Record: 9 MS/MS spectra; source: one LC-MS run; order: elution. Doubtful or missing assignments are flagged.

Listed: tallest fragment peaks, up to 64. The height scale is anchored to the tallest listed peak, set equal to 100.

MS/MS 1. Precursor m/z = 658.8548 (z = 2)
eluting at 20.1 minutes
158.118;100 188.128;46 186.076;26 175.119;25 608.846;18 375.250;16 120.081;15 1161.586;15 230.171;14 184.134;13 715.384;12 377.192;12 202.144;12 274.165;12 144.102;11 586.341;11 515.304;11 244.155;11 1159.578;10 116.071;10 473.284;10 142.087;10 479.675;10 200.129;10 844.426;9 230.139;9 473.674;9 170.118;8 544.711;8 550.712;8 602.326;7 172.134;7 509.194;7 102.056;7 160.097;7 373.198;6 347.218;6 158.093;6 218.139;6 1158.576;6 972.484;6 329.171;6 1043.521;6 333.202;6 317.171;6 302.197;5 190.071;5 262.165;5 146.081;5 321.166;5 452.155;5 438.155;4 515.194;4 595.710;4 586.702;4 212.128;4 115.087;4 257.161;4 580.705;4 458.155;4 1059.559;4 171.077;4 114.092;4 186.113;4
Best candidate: (tmt)-GK(succ)AEEQAVR
Certainty: very likely, 90%
Close rivals: n/a
Calculated monoisotopic mass: 1315.6935 Da
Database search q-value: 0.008
Ions assigned: y1 (175.119), cleaved tag (230.171), b4 (715.384), b3 (586.341), b2 (515.304), y4 (473.284), b5 (844.426), y5 (602.326), E immonium (102.056), y1-17 (158.093), b6 (972.484), b7 (1043.521), y2-17 (257.161)

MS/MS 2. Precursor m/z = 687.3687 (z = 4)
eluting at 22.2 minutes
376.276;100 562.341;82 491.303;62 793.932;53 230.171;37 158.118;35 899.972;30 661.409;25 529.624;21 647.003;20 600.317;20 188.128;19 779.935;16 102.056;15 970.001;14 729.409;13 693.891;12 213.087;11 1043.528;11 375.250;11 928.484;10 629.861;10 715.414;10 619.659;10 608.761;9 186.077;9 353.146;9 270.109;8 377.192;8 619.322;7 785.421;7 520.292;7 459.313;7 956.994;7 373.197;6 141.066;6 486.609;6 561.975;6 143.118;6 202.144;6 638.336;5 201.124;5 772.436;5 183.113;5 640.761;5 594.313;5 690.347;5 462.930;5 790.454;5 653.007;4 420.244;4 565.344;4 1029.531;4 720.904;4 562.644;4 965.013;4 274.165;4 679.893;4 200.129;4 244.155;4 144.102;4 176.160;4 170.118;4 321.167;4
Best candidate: (tmt)-Q(deam)K(tmt)QREEQAEPDGTEVADK(tmt)
Certainty: likely, 70%
Close rivals: (tmt)-QK(tmt)Q(deam)REEQAEPDGTEVADK(tmt) [long shot, 30%]
The doubt is over which residue is modified.
Ions assigned, taking the likeliest candidate: y1 (376.276), y3 (562.341), y2 (491.303), b9^2 (793.932), cleaved tag (230.171), b11^2 (899.972), y4 (661.409), b9^3 (529.624), b11^3 (600.317), E immonium (102.056), b13-18^2 (970.001), b8^2 (729.409), b7^2 (693.891), int PD (213.087), b14^2 (1043.528), b12^2 (928.484), b6^2 (629.861), b12^3 isotope (619.659), int PDG (270.109), b12^3 (619.322), b9-17^2 (785.421), b8^3 (486.609), b10^3 (561.975), y5-18 (772.436), b7^3 (462.930), y5 (790.454), b13^3 (653.007), b6^3 (420.244), b5^2 (565.344), b8-17^2 (720.904)

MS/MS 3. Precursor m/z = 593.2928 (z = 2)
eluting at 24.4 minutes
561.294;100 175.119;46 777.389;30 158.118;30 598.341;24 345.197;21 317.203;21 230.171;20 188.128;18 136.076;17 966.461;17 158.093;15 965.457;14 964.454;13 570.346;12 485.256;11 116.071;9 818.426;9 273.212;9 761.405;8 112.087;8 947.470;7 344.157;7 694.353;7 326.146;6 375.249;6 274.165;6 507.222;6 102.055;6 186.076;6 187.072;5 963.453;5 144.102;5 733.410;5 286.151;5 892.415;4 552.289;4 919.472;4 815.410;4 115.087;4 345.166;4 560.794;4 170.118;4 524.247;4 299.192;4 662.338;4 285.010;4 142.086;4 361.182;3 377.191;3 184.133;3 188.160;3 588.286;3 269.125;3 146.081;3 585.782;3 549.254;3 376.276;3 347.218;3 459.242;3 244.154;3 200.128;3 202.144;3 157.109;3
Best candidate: (tmt)-N(deam)M(ox)GLYGER
Certainty: near certain, 99%
Close rivals: n/a
Calculated monoisotopic mass: 1184.5699 Da
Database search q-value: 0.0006
Ions assigned: prec-64^2 (561.294), y1 (175.119), y7-64 (777.389), b4-64 (598.341), b1 (345.197), a1 (317.203), cleaved tag (230.171), Y immonium (136.076), y1-17 (158.093), b3-64 (485.256), b6-64 (818.426), b5-64 (761.405), R-17 immonium (112.087), b7-64 (947.470), y3-17 (344.157), y6 (694.353), y4-17 (507.222), E immonium (102.055), y2-18 (286.151), y4 (524.247), b4 (662.338), y3 (361.182), b3 (549.254), y1-18 (157.109)

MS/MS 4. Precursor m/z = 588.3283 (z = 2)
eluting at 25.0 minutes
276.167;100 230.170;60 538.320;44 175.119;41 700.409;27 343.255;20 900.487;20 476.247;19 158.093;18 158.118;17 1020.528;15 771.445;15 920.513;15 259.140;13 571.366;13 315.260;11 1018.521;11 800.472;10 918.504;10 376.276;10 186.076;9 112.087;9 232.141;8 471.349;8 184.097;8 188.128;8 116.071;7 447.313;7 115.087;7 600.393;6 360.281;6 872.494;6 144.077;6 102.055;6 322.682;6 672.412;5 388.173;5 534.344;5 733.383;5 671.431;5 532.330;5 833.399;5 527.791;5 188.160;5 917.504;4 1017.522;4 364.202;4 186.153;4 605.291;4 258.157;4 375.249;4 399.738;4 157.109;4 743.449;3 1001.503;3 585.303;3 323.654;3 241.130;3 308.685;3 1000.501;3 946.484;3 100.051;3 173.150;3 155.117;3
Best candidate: (tmt)-LK(succ)EAETR
Certainty: very likely, 90%
Close rivals: n/a
Calculated monoisotopic mass: 1174.6397 Da
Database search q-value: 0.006
Ions assigned: y2 (276.167), cleaved tag (230.170), y1 (175.119), b3 (700.409), b1 (343.255), b5 (900.487), y4 (476.247), y1-17 (158.093), b4 (771.445), y2-17 (259.140), b2 (571.366), a1 (315.260), R-17 immonium (112.087), a5 (872.494), E immonium (102.055), a3 (672.412), y6 (833.399), y5 (605.291), y2-18 (258.157), y1-18 (157.109), a4 (743.449)

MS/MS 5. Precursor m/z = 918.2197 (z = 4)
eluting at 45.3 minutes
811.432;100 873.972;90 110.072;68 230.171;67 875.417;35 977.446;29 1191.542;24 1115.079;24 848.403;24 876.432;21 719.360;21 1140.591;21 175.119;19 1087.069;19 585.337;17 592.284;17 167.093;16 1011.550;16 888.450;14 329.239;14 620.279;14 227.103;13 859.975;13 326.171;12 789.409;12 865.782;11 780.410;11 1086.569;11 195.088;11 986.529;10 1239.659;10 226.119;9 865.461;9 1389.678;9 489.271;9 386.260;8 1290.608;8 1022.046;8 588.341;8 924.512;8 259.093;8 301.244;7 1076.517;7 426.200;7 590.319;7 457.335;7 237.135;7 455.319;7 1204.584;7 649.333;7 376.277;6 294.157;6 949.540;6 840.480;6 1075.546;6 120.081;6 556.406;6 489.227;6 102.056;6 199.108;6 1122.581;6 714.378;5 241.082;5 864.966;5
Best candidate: (tmt)-VC(cam)TEEEVDVVK(tmt)PQAEGHVESIPEVVM(ox)ER via the M+1 peak
Certainty: near certain, 99%
Close rivals: n/a
Calculated monoisotopic mass: 3667.8479 Da
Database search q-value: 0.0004
Ions assigned: y7-64 (811.432), b11^2 (873.972), H immonium (110.072), cleaved tag (230.171), b6 (977.446), b8 (1191.542), b16^2 (1115.079), b5 (848.403), b4 (719.360), y18^2 (1140.591), y1 (175.119), b15^2 isotope (1087.069), y5-64 (585.337), int GH-28 (167.093), y9-64 (1011.550), b1 (329.239), int PQAEGH (620.279), int PE (227.103), int PEV (326.171), b17^3 (789.409), b15^2 (1086.569), int GH (195.088), b13^2 (986.529), y20^2 (1239.659), int PQ (226.119), b11-18^2 isotope (865.461), b10 (1389.678), b2 (489.271), b9 (1290.608), b14^2 (1022.046), y8-64 (924.512), int EE (259.093), a1 (301.244), b7 (1076.517), int PQAE (426.200), b3 (590.319), int VK(tmt) (457.335), int HV (237.135), int K(tmt)P (455.319), y10 (1204.584), y5 (649.333), int GHV (294.157), y9 (1075.546), int VVK(tmt) (556.406), E immonium (102.056), int PE-28 (199.108), b26^3 (1122.581), y6-64 (714.378), int EE-18 (241.082), b11-18^2 (864.966)

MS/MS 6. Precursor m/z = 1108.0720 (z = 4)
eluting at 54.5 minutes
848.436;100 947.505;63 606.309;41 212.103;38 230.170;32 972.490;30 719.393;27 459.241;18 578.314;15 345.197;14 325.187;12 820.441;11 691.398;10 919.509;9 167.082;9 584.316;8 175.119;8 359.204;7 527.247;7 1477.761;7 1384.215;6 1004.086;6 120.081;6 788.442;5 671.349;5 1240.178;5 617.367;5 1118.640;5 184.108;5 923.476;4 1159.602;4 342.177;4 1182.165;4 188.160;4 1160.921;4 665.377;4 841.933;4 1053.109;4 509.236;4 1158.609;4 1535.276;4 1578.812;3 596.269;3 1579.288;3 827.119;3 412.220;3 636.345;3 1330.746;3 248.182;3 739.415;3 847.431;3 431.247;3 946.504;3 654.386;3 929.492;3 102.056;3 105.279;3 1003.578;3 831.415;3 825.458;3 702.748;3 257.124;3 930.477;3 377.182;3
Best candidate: (tmt)-DNFLEVPNLSDSVC(cam)EDEEVK(tmt)ATFK(tmt)PGFSPQPSR via the M+3 peak
Certainty: near certain, 99%
Close rivals: n/a
Calculated monoisotopic mass: 4425.2407 Da
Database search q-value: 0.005
Ions assigned: b5 (848.436), b6 (947.505), b3 (606.309), int PN (212.103), cleaved tag (230.170), y9 (972.490), b4 (719.393), b2 (459.241), a3 (578.314), b1 (345.197), int PNL (325.187), a5 (820.441), a4 (691.398), a6 (919.509), y5 (584.316), y1 (175.119), y3 (359.204), int PNLSD (527.247), y20^2 (1384.215), y14^2 isotope (1004.086), F immonium (120.081), y17^3 (788.442), y6 (671.349), int PN-28 (184.108), y3-17 (342.177), y17^2 (1182.165), y10^2 (665.377), y15^2 (1053.109), b8 (1158.609), int PNLS (412.220), a2 (431.247), b6-18 (929.492), E immonium (102.056), y14^2 (1003.578), b5-17 (831.415), b6-17 (930.477)

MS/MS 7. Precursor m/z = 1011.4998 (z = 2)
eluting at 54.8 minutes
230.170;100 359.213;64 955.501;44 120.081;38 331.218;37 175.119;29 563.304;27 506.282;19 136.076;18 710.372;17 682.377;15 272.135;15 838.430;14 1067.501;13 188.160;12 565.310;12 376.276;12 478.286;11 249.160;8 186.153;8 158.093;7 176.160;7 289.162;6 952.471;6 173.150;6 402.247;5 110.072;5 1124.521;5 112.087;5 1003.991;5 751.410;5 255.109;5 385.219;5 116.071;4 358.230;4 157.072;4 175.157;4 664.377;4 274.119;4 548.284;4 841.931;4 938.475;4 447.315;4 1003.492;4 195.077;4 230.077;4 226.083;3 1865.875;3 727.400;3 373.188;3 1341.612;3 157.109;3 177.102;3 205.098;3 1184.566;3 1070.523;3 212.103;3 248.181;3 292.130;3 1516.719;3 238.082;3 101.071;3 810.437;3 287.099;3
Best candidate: (tmt)-EFGFQNN(deam)GFSVYINR
Certainty: near certain, 99%
Close rivals: n/a
Calculated monoisotopic mass: 2020.9846 Da
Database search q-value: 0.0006
Ions assigned: cleaved tag (230.170), b1 (359.213), y8 (955.501), F immonium (120.081), a1 (331.218), y1 (175.119), b3 (563.304), b2 (506.282), Y immonium (136.076), b4 (710.372), a4 (682.377), y2-17 (272.135), b5 (838.430), b7 (1067.501), y4 (565.310), a2 (478.286), y1-17 (158.093), y2 (289.162), b6 (952.471), y3 (402.247), b8 (1124.521), R-17 immonium (112.087), y6 (751.410), y3-17 (385.219), y5 (664.377), int GFS-18 (274.119), y4-17 (548.284), y8-17 (938.475), int NN(deam) (230.077), y1-18 (157.109), int FG-28 (177.102), int FG (205.098), y10 (1184.566), y9 (1070.523), int GFS (292.130), y13 (1516.719), Q immonium (101.071), a5 (810.437), int NN(deam)G (287.099)

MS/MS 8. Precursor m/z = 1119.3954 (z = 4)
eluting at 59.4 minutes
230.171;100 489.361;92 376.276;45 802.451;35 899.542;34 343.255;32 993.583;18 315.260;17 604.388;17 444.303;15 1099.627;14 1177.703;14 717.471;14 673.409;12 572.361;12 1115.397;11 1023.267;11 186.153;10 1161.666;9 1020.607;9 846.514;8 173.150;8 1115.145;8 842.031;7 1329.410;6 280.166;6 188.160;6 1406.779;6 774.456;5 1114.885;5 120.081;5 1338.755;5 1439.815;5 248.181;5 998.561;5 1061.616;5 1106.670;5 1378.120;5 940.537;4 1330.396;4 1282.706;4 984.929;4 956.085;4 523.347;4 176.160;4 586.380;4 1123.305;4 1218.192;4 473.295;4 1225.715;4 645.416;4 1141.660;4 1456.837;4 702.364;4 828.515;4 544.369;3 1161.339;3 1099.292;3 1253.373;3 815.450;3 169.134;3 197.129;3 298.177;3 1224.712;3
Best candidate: (tmt)-LTQTEPVTLIK(tmt)DIENQTVLK(tmt)DNDAIFEIDIK(tmt) via the M+1 peak
Certainty: near certain, 98%
Close rivals: n/a
Calculated monoisotopic mass: 4472.5441 Da
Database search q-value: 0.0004
Ions assigned: cleaved tag (230.171), y2 (489.361), y1 (376.276), b5 (802.451), b12^2 (899.542), b1 (343.255), y6 (993.583), a1 (315.260), y3 (604.388), b2 (444.303), b8 (1099.627), y8 (1177.703), y4 (717.471), b4 (673.409), b3 (572.361), prec-17^4 2nd isotope (1115.397), b21^3 (1023.267), b14^2 (1020.607), y5 (846.514), prec-17^4 isotope (1115.145), b11^2 (842.031), int PVT-18 (280.166), y10 (1406.779), a5 (774.456), prec-17^4 (1114.885), F immonium (120.081), y19^2 (1338.755), y7 (1106.670), b20^3 (984.929), b13^2 (956.085), y3-18 (586.380), b24^3 (1123.305), int K(tmt)D (473.295), a4 (645.416), b16^2 (1141.660), int K(tmt)DND (702.364), a3 (544.369), int PV-28 (169.134), int PV (197.129), int PVT (298.177), y26^3 (1224.712)

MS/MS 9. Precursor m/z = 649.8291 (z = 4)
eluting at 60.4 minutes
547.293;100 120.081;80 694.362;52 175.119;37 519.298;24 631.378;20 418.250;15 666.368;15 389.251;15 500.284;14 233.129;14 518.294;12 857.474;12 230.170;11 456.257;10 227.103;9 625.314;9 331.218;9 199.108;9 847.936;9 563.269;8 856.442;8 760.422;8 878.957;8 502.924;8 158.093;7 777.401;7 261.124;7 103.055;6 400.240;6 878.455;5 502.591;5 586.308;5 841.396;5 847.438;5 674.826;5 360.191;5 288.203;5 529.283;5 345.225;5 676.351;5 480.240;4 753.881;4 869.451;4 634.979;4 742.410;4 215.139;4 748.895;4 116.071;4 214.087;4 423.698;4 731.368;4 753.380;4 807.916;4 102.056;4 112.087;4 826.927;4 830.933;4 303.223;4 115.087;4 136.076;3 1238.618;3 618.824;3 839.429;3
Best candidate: unidentified

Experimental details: Taxon: Mus musculus. Sample conditions: strain: C57BL/6 background; material: tibialis anterior muscle; health: mixed: healthy and Duchenne muscular dystrophy models; multiplexed genotypes: wild type, mdx, mdx52 (3 mice each); fraction: IEF fraction 32. Proteins were subjected to digestion with trypsin. Run on Q Exactive, fragmented with HCD.